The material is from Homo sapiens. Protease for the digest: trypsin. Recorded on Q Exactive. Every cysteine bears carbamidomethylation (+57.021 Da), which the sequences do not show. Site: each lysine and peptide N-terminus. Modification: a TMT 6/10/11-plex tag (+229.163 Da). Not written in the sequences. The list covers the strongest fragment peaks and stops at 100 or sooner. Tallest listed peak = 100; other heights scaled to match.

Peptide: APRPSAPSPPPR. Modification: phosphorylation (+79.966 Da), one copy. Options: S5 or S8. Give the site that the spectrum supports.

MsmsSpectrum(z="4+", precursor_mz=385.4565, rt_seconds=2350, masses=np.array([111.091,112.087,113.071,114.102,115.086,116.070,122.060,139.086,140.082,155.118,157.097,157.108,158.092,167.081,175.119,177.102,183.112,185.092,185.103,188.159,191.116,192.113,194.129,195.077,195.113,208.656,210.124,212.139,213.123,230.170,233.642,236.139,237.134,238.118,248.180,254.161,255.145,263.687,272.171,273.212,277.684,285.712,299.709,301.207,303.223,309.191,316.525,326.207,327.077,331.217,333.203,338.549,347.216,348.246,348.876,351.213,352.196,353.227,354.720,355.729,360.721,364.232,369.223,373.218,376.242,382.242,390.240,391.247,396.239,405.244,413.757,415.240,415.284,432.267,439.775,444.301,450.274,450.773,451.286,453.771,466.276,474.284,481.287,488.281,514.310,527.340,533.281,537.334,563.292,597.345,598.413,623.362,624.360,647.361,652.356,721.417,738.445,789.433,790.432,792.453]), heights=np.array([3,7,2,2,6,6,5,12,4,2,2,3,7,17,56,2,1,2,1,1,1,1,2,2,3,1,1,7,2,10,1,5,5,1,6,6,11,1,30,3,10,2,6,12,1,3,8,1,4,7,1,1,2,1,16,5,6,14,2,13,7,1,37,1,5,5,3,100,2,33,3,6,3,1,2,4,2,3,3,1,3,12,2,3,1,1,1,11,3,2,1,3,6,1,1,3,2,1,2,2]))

The modification lies on S8, hence APRPSAPS(+79.97)PPPR. Evidence: b6++ at 405.244, b7++ at 453.771 and b5+ at 738.445. Fits S8. Does not fit S5.

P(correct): 98%
Annotated peaks: 175.119 is y1+ | 369.223 is y3+ | 405.244 is b6++ | 272.171 is y2+ | 301.207 is b1+ | 255.145 is y2-NH3+ | 537.334 is b3-NH3+ | 230.170 is tag ion | 277.684 is b3++ | 158.092 is y1-NH3+ | 360.721 is b5-H2O++ | 112.087 is imm R-NH3 | 254.161 is y2-H2O+ | 352.196 is y3-NH3+ | 351.213 is y3-H2O+ | 466.276 is y4+ | 488.281 is b8-H3PO4++ | 157.108 is y1-H2O+ | 273.212 is a1+ | 721.417 is b5-NH3+ | 396.239 is b6-H2O++ | 738.445 is b5+ | 792.453 is b6-NH3+ | 326.207 is b4++ | 453.771 is b7++ | 233.642 is y4++